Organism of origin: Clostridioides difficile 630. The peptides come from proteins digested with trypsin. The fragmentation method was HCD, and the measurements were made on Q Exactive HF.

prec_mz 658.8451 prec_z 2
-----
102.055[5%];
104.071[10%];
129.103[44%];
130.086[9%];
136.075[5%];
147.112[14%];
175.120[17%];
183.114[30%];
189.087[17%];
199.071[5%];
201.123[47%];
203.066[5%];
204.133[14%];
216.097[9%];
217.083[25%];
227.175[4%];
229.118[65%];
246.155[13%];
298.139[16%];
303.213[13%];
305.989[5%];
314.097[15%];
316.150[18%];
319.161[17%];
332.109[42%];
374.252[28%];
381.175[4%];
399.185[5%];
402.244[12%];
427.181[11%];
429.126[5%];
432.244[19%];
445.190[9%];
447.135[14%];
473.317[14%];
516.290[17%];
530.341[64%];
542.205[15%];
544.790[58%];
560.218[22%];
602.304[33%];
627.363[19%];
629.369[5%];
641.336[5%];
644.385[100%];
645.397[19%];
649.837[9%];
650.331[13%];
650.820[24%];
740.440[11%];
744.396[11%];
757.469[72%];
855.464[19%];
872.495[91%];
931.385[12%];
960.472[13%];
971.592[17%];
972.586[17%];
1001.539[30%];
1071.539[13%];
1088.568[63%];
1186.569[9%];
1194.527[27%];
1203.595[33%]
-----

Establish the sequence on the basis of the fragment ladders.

A precursor at m/z 658.8451 with charge 2+ means a neutral mass of 1315.676 Da.

For the y series, read from the C-terminus and start from water plus a proton (19.018):
y1 147.112: +128.094 = K
y2 303.213: +156.101 = R
y3 374.252: +71.039 = A
y4 473.317: +99.065 = V
y5 530.341: +57.024 = G
y6 644.385: +114.044 = N
y7 757.469: +113.084 = L/I
y8 872.495: +115.026 = D
y9 1001.539: +129.044 = E
y10 1088.568: +87.029 = S
y11 1203.595: +115.027 = D
From the end of the y ladder to the whole peptide (MH+): 113.09 = L/I

b series from the N-terminal end, starting value H+ (1.007):
b2 229.118: +228.111 = possibly D + L/I, or E + V, or M + P
b3 316.150: +87.032 = S
b4 445.190: +129.040 = E
b5 560.218: +115.028 = D

Peptide matched to the spectrum: LDSEDLNGVARK, computed mass 1315.673 Da. Telling L from I takes more than these masses.

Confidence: near certain
Marked peaks: 102.06 = E immonium, 129.10 = y1-H2O+, 130.09 = y1-NH3+, 147.11 = y1+, 189.09 = int. SE-CO, 199.07 = int. SE-H2O, 201.12 = a2+, 203.07 = int. DS, 217.08 = int. SE, 229.12 = b2+, 298.14 = b3-H2O+, 303.21 = y2+, 314.10 = int. DSE-H2O, 316.15 = b3+, 332.11 = int. DSE, 374.25 = y3+, 427.18 = b4-H2O+, 445.19 = b4+, 447.14 = int. DSED, 473.32 = y4+, 530.34 = y5+, 542.21 = b5-H2O+, 544.79 = y10++, 560.22 = b5+, 602.30 = y11++, 627.36 = y6-NH3+, 644.39 = y6+, 649.84 = parent-H2O++, 650.33 = parent-NH3++, 740.44 = y7-NH3+, 757.47 = y7+, 855.46 = y8-NH3+, 872.50 = y8+, 1001.54 = y9+, 1071.54 = y10-NH3+, 1088.57 = y10+, 1186.57 = y11-NH3+, 1203.60 = y11+